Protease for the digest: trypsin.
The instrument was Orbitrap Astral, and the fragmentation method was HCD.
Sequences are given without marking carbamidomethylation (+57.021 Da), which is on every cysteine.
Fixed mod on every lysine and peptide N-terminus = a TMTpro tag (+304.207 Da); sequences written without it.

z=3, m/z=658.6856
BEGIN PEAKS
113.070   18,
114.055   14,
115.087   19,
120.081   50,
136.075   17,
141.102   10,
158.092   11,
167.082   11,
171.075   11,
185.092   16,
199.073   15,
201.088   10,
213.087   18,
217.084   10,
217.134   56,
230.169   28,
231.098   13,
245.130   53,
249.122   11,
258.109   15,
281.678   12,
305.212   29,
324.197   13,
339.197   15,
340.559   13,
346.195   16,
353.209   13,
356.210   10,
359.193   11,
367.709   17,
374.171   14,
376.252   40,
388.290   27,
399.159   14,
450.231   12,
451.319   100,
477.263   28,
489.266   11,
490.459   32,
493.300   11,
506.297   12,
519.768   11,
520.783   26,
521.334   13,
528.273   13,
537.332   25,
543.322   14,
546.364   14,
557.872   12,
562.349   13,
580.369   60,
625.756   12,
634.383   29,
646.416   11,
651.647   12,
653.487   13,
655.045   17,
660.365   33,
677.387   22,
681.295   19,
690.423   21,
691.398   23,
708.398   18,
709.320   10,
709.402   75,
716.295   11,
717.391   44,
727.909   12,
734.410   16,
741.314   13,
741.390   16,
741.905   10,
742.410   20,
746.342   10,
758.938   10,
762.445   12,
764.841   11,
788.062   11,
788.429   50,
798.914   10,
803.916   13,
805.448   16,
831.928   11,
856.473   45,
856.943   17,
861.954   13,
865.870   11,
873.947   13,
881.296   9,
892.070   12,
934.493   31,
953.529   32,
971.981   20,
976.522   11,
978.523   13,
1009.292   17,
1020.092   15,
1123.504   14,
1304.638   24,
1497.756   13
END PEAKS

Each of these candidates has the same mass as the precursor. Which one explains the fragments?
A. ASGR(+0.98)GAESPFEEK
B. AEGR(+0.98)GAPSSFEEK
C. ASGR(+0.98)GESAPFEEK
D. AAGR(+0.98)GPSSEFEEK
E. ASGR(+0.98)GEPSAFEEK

A, namely ASGR(+0.98)GAESPFEEK.

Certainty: 0.90
Peaks accounted for:
451.319 y1
580.369 y2
709.402 y3
856.473 y4
953.529 y5
477.263 y5++
520.783 y6++
376.252 b1
677.387 b4
339.197 b4++
734.410 b5
367.709 b5++
805.448 b6
934.493 b7
562.349 y2-H2O
281.678 y2-H2O++
691.398 y3-H2O
346.195 y3-H2O++
660.365 b4-NH3
717.391 b5-NH3
359.193 b5-NH3++
788.429 b6-NH3
258.109 internal GAE
374.171 internal PFE
120.081 imm F
305.212 tag ion